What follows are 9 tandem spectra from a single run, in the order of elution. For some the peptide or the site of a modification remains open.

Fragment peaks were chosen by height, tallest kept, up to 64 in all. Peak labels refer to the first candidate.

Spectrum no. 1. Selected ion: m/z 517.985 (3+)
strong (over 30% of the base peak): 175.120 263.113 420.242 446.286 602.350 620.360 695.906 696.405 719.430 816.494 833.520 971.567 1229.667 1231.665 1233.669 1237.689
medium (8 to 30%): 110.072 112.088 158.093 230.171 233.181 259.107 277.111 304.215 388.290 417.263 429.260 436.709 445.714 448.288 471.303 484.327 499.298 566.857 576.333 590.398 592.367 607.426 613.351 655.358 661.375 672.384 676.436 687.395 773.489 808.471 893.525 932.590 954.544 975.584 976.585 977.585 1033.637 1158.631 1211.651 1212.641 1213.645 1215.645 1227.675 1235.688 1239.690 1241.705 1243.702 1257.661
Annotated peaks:
  175.120 y1
  620.360 b3
  420.242 b1
  833.520 y4
  719.430 b4
  602.350 b3-18
  304.215 y2^2
  566.857 y7^2
  112.088 immonium R-17
  607.426 y2
  158.093 y1-17
  1033.637 y6
  590.398 y2-17
  417.263 y4^2
  592.367 a3
  932.590 y5
Sequence: [+304.2071]-DVTVPEK[+304.2071]R (high, 99%)

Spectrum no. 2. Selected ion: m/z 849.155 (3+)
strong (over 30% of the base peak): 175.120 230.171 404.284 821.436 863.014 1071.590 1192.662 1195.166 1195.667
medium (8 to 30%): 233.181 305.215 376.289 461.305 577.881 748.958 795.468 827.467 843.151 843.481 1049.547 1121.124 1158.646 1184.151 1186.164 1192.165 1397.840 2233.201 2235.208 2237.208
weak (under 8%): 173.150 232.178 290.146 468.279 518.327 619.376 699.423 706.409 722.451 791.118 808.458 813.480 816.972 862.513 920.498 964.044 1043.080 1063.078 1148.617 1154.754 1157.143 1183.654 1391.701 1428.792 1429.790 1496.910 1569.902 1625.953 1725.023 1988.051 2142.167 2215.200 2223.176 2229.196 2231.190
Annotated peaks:
  175.120 y1
  404.284 b1
  821.436 b6
  1071.590 y14^2
  863.014 y9^2
  843.481 precursor-17^3
  376.289 a1
  305.215 intact tag
  1186.164 b14^2
  748.958 y7^2
  1049.547 b8
  843.151 precursor-18^3
  577.881 y4^2
  1397.840 y6
  461.305 b2
  1496.910 y7
  1154.754 y4
  619.376 b4
  1043.080 y13^2
  722.451 y3
  1625.953 y8
  920.498 b7
  518.327 b3
  290.146 y2
  699.423 y6^2
  1148.617 b9
  1063.078 y14-17^2
  1725.023 y9
  2142.167 y14
  813.480 y8^2
  706.409 b5
  1391.701 b11
  964.044 y11^2
Sequence: [+304.2071]-VGGTSDVEVNEK[+304.2071]K[+304.2071]DR (high, 99%)

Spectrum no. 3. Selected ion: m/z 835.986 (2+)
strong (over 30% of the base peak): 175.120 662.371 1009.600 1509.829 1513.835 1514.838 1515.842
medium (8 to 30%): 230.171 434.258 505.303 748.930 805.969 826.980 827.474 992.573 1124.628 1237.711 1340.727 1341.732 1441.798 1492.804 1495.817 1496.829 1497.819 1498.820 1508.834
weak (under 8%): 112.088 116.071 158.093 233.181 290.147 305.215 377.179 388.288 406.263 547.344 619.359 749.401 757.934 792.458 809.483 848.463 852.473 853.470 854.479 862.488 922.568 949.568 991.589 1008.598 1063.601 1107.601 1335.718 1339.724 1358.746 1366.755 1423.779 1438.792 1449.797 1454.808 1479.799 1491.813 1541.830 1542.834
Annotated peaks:
  1009.600 y6
  175.120 y1
  662.371 b3
  434.258 b1
  1237.711 y8
  827.474 precursor-17^2
  505.303 y6^2
  826.980 precursor-18^2
  748.930 b8^2
  1124.628 y7
  992.573 y6-17
  305.215 intact tag
  862.488 b5
  377.179 y3
  406.263 a1
  991.589 y6-18
  547.344 b2
  749.401 b4
  922.568 y5
  619.359 y8^2
  809.483 y4
  1107.601 y7-17
  112.088 immonium R-17
  290.147 y2
  792.458 y4-17
  158.093 y1-17
Sequence: [+304.2071]-ELDSLK[+304.2071]SDR (high, 99%)

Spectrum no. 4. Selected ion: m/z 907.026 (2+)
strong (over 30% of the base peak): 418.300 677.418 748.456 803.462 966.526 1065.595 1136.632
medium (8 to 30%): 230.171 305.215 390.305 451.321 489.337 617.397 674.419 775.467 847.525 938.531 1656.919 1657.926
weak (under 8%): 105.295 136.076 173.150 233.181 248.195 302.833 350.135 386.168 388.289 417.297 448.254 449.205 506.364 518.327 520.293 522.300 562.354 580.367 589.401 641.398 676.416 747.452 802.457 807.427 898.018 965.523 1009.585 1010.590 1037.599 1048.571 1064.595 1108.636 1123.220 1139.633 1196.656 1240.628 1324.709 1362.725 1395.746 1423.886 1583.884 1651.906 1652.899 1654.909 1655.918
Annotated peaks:
  677.418 y3
  748.456 y4
  966.526 b6
  418.300 b1
  803.462 b5
  1065.595 b7
  1136.632 b8
  451.321 y1
  305.215 intact tag
  489.337 b2
  617.397 b3
  390.305 a1
  938.531 a6
  674.419 b4
  847.525 y5
  775.467 a5
  1010.590 y6
  1037.599 a7
  1196.656 y8
  589.401 a3
  580.367 y2
  1395.746 y10
  136.076 immonium Y
  386.168 int. AQGE
  1324.709 y9
  898.018 precursor-18^2
  350.135 int. GEY
  1362.725 b10
  1048.571 b7-17
  562.354 y2-18
  1108.636 a8
  449.205 int. GEYV
  1139.633 y7
Sequence: [+304.2071]-LAQGEYVAPEK[+304.2071] (high, 99%)

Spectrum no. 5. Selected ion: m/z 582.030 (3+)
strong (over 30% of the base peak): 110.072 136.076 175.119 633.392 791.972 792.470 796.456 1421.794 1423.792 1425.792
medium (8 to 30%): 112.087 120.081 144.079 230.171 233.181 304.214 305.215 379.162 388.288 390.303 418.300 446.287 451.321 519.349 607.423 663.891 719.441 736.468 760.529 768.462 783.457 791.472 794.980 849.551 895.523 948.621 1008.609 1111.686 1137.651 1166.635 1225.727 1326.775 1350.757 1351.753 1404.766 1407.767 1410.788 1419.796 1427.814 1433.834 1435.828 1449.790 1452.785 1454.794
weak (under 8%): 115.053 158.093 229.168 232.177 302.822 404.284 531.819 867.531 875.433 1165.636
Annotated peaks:
  175.119 y1
  633.392 b3
  136.076 immonium Y
  796.456 b4
  1326.775 y8
  418.300 b1
  305.215 intact tag
  895.523 b5
  948.621 y5
  607.423 y2
  304.214 y2^2
  849.551 y4
  390.303 a1
  1225.727 y7
  519.349 b2
  663.891 y8^2
  719.441 y3-17
  1111.686 y6
  768.462 a4
  1137.651 b7
  112.087 immonium R-17
  379.162 int. TNY
  736.468 y3
  1008.609 b6
  158.093 y1-17
  867.531 a5
Sequence: [+304.2071]-ITNYVIEK[+304.2071]R (low, 50%); or [+304.2071]-ITNYVLEK[+304.2071]R (low, 50%)
I/L variants: identical fragment masses.

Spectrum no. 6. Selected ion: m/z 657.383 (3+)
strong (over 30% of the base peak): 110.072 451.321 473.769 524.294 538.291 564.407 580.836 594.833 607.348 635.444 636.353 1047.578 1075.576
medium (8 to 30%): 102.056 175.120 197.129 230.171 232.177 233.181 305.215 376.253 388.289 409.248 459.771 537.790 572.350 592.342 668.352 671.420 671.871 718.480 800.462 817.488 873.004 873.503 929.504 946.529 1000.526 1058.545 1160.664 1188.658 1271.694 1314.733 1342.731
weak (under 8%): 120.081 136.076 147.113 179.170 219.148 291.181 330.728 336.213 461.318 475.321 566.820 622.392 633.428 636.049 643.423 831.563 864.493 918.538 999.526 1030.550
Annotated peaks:
  538.291 b6^2
  451.321 y1
  1075.576 b6
  564.407 y2
  594.833 b7^2
  473.769 b5^2
  635.444 y3
  1047.578 a6
  305.215 intact tag
  718.480 y4-64
  668.352 b8^2
  1188.658 b7
  1058.545 b6-17
  671.420 b3-17
  1160.664 a7
  800.462 b4-17
  572.350 b2-17
  946.529 b5
  1342.731 b9-64
  102.056 immonium E
  817.488 b4
  1271.694 b8-64
  929.504 b5-17
  409.248 b4^2
  831.563 y5-64
  636.049 precursor-64^3
  918.538 a5
  461.318 b1
  336.213 b3-17^2
Sequence: [+304.2071]-RQVEEEIM[+15.9949]ALK[+304.2071] (high, 99%)

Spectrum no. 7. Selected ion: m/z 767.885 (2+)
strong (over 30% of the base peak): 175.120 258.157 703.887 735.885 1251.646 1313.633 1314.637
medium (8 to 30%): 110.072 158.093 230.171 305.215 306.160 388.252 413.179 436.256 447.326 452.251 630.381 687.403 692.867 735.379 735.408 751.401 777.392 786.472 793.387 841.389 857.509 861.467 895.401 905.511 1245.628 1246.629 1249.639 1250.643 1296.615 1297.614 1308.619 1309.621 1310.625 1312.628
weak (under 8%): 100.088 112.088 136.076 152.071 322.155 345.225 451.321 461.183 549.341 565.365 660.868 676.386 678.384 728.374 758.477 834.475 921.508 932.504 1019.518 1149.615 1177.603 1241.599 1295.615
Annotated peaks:
  735.885 precursor-64^2
  175.120 y1
  258.157 y2-64
  305.215 intact tag
  857.509 b6-64
  777.392 y7-64
  786.472 b5-64
  687.403 b4-64
  158.093 y1-17
  841.389 y7
  630.381 b3-64
  452.251 b1
  751.401 b4
  1019.518 y9-64
  322.155 y2
  112.088 immonium R-17
  921.508 b6
  1149.615 b8-64
  136.076 immonium Y
Sequence: [+304.2071]-M[+15.9949]IEGVAYEM[+15.9949]R (fairly high, 90%)

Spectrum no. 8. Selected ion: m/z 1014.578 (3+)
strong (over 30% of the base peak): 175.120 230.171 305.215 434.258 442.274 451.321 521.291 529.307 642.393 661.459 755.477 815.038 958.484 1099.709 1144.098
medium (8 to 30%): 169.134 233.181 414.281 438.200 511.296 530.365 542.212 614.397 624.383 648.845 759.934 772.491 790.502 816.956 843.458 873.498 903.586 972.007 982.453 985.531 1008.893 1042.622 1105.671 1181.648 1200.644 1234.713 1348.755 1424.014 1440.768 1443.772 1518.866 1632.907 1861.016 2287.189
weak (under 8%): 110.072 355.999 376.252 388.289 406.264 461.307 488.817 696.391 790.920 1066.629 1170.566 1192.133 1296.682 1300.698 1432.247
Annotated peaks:
  661.459 y3
  958.484 b6
  451.321 y1
  434.258 b1
  1099.709 y7
  815.038 y9^2
  521.291 b2
  305.215 intact tag
  438.200 int. PPQD
  1042.622 y13^2
  790.502 y4
  903.586 y5
  843.458 b5
  972.007 b12^2
  985.531 int. PDENPK[+304.2071]
  1008.893 precursor-17^3
  772.491 y4-18
  1170.566 b8
  406.264 a1
Sequence: [+304.2071]-ESPPQDPDENPK[+304.2071]PVLEPLK[+304.2071] (high, 99%)

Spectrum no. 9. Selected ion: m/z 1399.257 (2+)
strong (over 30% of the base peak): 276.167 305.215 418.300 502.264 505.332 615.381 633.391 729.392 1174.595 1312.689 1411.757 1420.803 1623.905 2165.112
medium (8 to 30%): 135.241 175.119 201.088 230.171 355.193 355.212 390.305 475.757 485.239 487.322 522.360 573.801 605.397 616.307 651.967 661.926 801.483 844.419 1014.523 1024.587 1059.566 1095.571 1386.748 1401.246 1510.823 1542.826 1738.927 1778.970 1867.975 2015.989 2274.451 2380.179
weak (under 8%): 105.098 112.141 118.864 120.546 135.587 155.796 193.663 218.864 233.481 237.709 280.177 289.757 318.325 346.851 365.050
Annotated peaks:
  729.392 y6
  418.300 b1
  633.391 b3
  505.332 b2
  2165.112 y20
  1312.689 y12
  502.264 y4
  1623.905 y15
  1174.595 b8
  615.381 b3-18
  276.167 y2
  1411.757 y13
  305.215 intact tag
  1867.975 y17
  1510.823 y14
  801.483 b5
  390.305 a1
  1059.566 b7
  605.397 a3
  1014.523 y9
  1386.748 b10
  1738.927 y16
  175.119 y1
  487.322 b2-18
  844.419 y7
  1542.826 b12
  616.307 y5
  485.239 y4-17
  201.088 int. AE
Sequence: [+304.2071]-LSQPAEEDLVVGLQGLDLNPETR (high, 99%)

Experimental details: This one is from Mus musculus. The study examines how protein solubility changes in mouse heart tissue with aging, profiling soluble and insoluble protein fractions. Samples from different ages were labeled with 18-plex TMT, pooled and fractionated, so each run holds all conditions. Tissue fractions run on short SDS gels, in-gel trypsin digestion, 18-plex TMT labeling, pooled, basic pH reverse phase fractionation, nano C18 90 min gradient, Q Exactive HF data-dependent acquisition with HCD. Recorded for this sample: material: heart tissue; fraction: 31. Cleavage enzyme: trypsin. Fragmentation by HCD; spectra measured on Q Exactive HF.